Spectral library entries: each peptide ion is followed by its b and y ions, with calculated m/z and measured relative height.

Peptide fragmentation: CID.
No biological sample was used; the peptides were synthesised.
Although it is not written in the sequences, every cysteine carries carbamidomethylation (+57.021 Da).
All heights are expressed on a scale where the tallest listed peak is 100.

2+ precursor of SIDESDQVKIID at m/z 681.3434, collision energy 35
247.129 [11] [y2]  316.150 [2] [b3]  360.213 [4] [y3]
445.193 [3] [b4]  488.308 [23] [y4]  501.741 [7] [b9(2+)]
532.225 [2] [b5]  558.283 [73] [b10(2+)]  581.285 [5] [y10(2+)]
587.376 [5] [y5]  614.825 [100] [b11(2+)]  637.827 [5] [y11(2+)]
647.252 [4] [b6]  715.435 [2] [y6]  775.310 [3] [b7]
830.462 [3] [y7]  874.379 [20] [b8]  917.494 [6] [y8]
1002.474 [25] [b9]  1046.536 [3] [y9]  1115.558 [100] [b10]
1161.563 [11] [y10]  1228.642 [3] [b11]

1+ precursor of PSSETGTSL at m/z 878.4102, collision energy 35
320.182 [4] [y3]  401.167 [65] [b4]  478.251 [58] [y5]
502.214 [69] [b5]  559.236 [27] [b6]  607.293 [23] [y6]
660.284 [77] [b7]  694.325 [54] [y7]  747.316 [100] [b8]
781.357 [12] [y8]

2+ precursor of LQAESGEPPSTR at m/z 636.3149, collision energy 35
242.150 [11] [b2]  313.187 [5] [b3]  442.230 [7] [b4]
460.251 [4] [y4]  515.744 [3] [y10(2+)]  529.262 [12] [b5]
557.304 [100] [y5]  579.773 [4] [y11(2+)]  586.283 [4] [b6]
686.347 [5] [y6]  715.326 [48] [b7]  743.368 [15] [y7]
812.378 [3] [b8]  830.400 [22] [y8]  959.443 [11] [y9]
996.463 [1] [b10]  1030.480 [42] [y10]  1097.511 [2] [b11]

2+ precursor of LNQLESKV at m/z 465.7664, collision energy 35
228.134 [48] [b2]  246.181 [17] [y2]  333.213 [73] [y3]
352.203 [10] [y6(2+)]  356.193 [52] [b3]  407.227 [88] [b7(2+)]
409.224 [8] [y7(2+)]  469.277 [9] [b4]  575.340 [69] [y5]
598.320 [67] [b5]  685.352 [34] [b6]  703.398 [100] [y6]
813.446 [50] [b7]  817.441 [21] [y7]

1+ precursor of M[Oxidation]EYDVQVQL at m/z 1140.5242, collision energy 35
440.149 [7] [b3]  487.287 [13] [y4]  555.176 [9] [b4]
586.356 [4] [y5]  654.244 [23] [b5]  701.383 [2] [y6]
782.303 [31] [b6]  864.446 [10] [y7]  881.371 [100] [b7]
1009.430 [41] [b8]

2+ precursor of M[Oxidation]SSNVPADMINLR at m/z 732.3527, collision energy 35
235.075 [1] [b2]  402.246 [4] [y3]  436.150 [3] [b4]
515.330 [3] [y4]  535.218 [46] [b5]  646.370 [4] [y5]
703.308 [1] [b7]  761.397 [2] [y6]  818.335 [2] [b8]
832.435 [1] [y7]  929.487 [100] [y8]  949.375 [2] [b9]
1028.556 [5] [y9]  1062.459 [4] [b10]  1142.599 [4] [y10]
1229.631 [2] [y11]  1289.586 [1] [b12]

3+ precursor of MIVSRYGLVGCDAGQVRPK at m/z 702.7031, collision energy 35
244.166 [4] [y2]  245.132 [2] [b2]  314.200 [1] [y5(2+)]
342.711 [1] [y6(2+)]  344.200 [1] [b3]  375.702 [2] [b6(2+)]
378.230 [7] [y7(2+)]  400.267 [7] [y3]  404.213 [4] [b7(2+)]
431.232 [2] [b4]  435.743 [2] [y8(2+)]  460.755 [7] [b8(2+)]
499.335 [11] [y4]  510.289 [2] [b9(2+)]  515.759 [5] [y9(2+)]
538.800 [2] [b10(2+)]  544.269 [17] [y10(2+)]  587.333 [10] [b5]
593.803 [15] [y11(2+)]  618.815 [10] [b11(2+)]  627.394 [16] [y5]
650.346 [11] [y12(2+)]  676.328 [17] [b12(2+)]  678.856 [20] [y13(2+)]
684.415 [91] [y6]  711.847 [5] [b13(2+)]  740.358 [4] [b14(2+)]
750.397 [4] [b6]  755.452 [16] [y7]  760.388 [9] [y14(2+)]
804.387 [4] [b15(2+)]  807.418 [11] [b7]  838.438 [7] [y15(2+)]
853.921 [9] [b16(2+)]  870.479 [14] [y8]  881.954 [25] [y16(2+)]
920.502 [20] [b8]  931.489 [100] [y17(2+)]  980.498 [4] [b18(2+)]
988.031 [9] [y18(2+)]  1019.571 [19] [b9]  1030.510 [5] [y9]
1076.592 [5] [b10]  1087.531 [17] [y10]  1186.600 [1] [y11]
1236.623 [2] [b11]  1351.650 [6] [b12]

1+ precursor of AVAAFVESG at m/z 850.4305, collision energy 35
313.187 [3] [b4]  460.255 [31] [b5]  538.251 [7] [y5]
559.324 [57] [b6]  609.288 [7] [y6]  680.325 [11] [y7]
688.366 [87] [b7]  775.398 [100] [b8]

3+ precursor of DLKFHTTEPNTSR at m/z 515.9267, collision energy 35
175.119 [1] [y1]  229.118 [4] [b2]  287.651 [21] [y5(2+)]
321.174 [2] [b5(2+)]  357.213 [1] [b3]  363.199 [5] [y3]
371.698 [7] [b6(2+)]  422.222 [5] [b7(2+)]  453.220 [3] [y8(2+)]
486.743 [14] [b8(2+)]  504.282 [100] [b4]  535.269 [1] [b9(2+)]
574.294 [51] [y5]  595.283 [5] [y10(2+)]  641.341 [10] [b5]
642.815 [3] [b11(2+)]  659.331 [15] [y11(2+)]  686.331 [1] [b12(2+)]
703.337 [14] [y6]  742.388 [1] [b6]  804.385 [8] [y7]
905.432 [2] [y8]  972.479 [4] [b8]

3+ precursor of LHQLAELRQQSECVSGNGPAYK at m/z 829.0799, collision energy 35
251.150 [9] [b2]  310.176 [2] [y2]  379.209 [8] [b3]
381.213 [1] [y3]  397.196 [2] [y8(2+)]  446.730 [2] [y9(2+)]
478.266 [4] [y4]  492.293 [4] [b4]  535.287 [6] [y5]
545.312 [2] [b9(2+)]  563.330 [6] [b5]  591.266 [2] [y11(2+)]
609.341 [6] [b10(2+)]  634.782 [1] [y12(2+)]  649.330 [4] [y6]
652.857 [4] [b11(2+)]  692.373 [7] [b6]  698.812 [7] [y13(2+)]
706.352 [12] [y7]  717.378 [10] [b12(2+)]  762.841 [7] [y14(2+)]
793.384 [30] [y8]  797.394 [35] [b13(2+)]  805.457 [6] [b7]
840.892 [5] [y15(2+)]  846.928 [9] [b14(2+)]  890.444 [9] [b15(2+)]
892.452 [5] [y9]  897.434 [21] [y16(2+)]  918.955 [2] [b16(2+)]
961.558 [10] [b8]  975.976 [6] [b17(2+)]  997.473 [27] [y18(2+)]
1004.487 [3] [b18(2+)]  1052.483 [8] [y10]  1054.016 [43] [y19(2+)]
1088.532 [7] [b20(2+)]  1089.616 [4] [b9]  1118.045 [100] [y20(2+)]
1170.063 [14] [b21(2+)]  1181.526 [3] [y11]  1217.675 [2] [b10]
1268.558 [4] [y12]  1304.707 [2] [b11]